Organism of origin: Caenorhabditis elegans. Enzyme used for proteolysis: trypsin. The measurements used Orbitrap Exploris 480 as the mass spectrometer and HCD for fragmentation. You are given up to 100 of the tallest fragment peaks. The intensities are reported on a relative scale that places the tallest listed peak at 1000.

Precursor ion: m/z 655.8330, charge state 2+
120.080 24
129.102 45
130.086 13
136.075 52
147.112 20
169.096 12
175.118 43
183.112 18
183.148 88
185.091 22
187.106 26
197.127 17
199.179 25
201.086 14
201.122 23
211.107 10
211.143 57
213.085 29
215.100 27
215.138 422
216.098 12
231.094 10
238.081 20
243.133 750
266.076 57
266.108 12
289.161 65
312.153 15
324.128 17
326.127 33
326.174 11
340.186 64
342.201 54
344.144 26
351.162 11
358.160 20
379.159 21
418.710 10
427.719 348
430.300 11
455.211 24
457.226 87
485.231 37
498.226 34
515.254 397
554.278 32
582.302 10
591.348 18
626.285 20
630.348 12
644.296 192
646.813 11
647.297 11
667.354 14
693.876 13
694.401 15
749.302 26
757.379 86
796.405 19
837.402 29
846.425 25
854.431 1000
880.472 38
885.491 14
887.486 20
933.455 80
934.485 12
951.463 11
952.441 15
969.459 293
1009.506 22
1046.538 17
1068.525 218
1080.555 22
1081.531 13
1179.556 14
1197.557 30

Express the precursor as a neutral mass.
First m/z − 1.00728, then × 2: 1309.651 Da.

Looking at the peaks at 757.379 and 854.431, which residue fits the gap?
The difference is 97.052, which corresponds to proline (P), residue mass 97.053.

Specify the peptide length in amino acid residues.
The peptide has 11 residues.

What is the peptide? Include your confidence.
LEVDPIEPENR (confidence 0.99)

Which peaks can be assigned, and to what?
175.118 y1 | 183.148 int PI-CO | 185.091 int DP-CO | 187.106 int VD-CO | 211.143 int PI | 213.085 int DP | 215.100 int VD | 215.138 a2 | 243.133 b2 | 289.161 y2 | 312.153 int VDP | 340.186 int PIE | 342.201 b3 | 344.144 int EVD | 418.710 y7-H2O++ | 427.719 y7++ | 455.211 int DPIE | 457.226 b4 | 485.231 y8++ | 498.226 y4-NH3 | 515.254 y4 | 554.278 b5 | 626.285 y5-H2O | 644.296 y5 | 757.379 y6 | 796.405 b7 | 837.402 y7-NH3 | 854.431 y7 | 969.459 y8 | 1068.525 y9 | 1179.556 y10-H2O | 1197.557 y10

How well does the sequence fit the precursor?
A theoretical m/z of 655.8330 puts the error at 0.0 ppm.

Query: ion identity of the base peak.
m/z: 854.431 | Ion: y7 | Description: the last 7 residues (PIEPENR), charge 1+